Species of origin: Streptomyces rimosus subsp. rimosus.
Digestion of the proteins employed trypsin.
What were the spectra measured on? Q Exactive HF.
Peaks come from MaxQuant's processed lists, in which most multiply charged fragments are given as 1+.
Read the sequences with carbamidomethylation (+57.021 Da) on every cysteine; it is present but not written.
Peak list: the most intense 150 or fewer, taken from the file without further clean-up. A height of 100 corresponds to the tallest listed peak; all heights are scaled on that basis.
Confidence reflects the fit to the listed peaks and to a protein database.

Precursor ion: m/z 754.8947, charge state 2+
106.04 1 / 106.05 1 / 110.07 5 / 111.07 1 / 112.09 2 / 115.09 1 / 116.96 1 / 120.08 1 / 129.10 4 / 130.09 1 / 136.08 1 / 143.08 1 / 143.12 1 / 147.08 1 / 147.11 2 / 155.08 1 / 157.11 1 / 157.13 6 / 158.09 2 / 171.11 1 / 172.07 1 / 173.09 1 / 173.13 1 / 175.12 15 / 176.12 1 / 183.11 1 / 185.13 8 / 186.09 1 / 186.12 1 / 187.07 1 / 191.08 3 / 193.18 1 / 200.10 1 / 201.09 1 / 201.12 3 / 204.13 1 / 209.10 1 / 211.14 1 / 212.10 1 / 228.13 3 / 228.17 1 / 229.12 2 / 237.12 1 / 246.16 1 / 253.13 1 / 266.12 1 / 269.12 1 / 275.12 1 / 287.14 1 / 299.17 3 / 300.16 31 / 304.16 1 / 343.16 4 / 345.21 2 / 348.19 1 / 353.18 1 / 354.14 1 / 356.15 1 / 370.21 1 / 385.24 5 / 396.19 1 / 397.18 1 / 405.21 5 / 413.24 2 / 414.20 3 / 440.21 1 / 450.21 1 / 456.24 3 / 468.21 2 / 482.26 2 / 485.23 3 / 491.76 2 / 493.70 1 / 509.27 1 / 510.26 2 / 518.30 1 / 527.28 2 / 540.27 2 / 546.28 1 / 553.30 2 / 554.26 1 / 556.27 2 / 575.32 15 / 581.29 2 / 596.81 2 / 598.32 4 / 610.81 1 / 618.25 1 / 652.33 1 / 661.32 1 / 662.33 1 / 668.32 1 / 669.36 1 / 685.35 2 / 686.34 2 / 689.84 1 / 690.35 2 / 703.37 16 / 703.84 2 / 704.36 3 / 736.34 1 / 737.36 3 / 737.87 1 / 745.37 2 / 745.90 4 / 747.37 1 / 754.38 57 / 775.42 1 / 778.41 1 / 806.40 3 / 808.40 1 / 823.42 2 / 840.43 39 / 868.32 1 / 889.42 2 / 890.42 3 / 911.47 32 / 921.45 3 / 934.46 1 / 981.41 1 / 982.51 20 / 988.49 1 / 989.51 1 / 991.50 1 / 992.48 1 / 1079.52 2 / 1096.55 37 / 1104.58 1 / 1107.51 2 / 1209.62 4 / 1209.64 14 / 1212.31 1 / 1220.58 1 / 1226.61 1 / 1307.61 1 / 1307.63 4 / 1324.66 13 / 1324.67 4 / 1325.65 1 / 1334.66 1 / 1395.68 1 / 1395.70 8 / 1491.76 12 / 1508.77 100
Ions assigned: immonium H (110.07), immonium H isotope (111.07), immonium R-NH3 (112.09), int(AA-CO) (115.09), int(AA) (143.08), int(GL-CO) (143.12), y1-H2O (157.11), a2 (157.13), y1-NH3 (158.09), int(GL) (171.11), y1 (175.12), y1 isotope (176.12), b2 (185.13), int(NA) (186.09), int(AD) (187.07), int(DL-CO) (201.12), int(AH) (209.10), int(LN) (228.13), int(DL) (229.12), int(HQ) (266.12), y2-NH3 (287.14), int(LNA) (299.17), b3 (300.16), y2 (304.16), int(DLN) (343.16), int(LNAA) (370.21), a4 (385.24), y3 (405.21), b4 (413.24), int(ADLN) (414.20), y8++ (456.24), y9++ (491.76), b5-H2O (509.27), b5-NH3 (510.26), y4 (518.30), b5 (527.28), y5 (575.32), b6-NH3 (581.29), y11-NH3++ (596.81), b6 (598.32), b7-NH3 (652.33), b7 (669.36), y13-NH3++ (689.84), y6 (703.37), precursor-H2O++ (745.90), y7 (840.43), y8 (911.47), y9 (982.51), b10 (991.50), y10-NH3 (1079.52), y10 (1096.55), b11 (1104.58), y11 (1209.64), y12-NH3 (1307.63), y12 (1324.66), y13 (1395.70)
Match: LADLNAAHQGLTER (prob. 99%)
Modifications: none
Intensity explained: 55%
Bond coverage: 13 of 13
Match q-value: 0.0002
From protein: Mycocyclosin synthase (SRIMR7_00425, A0ABY3YTG3)
Protein positions: 227-240
Species: Streptomyces rimosus
Observed mass: 1507.775 Da
Residues whose order the peaks leave open: none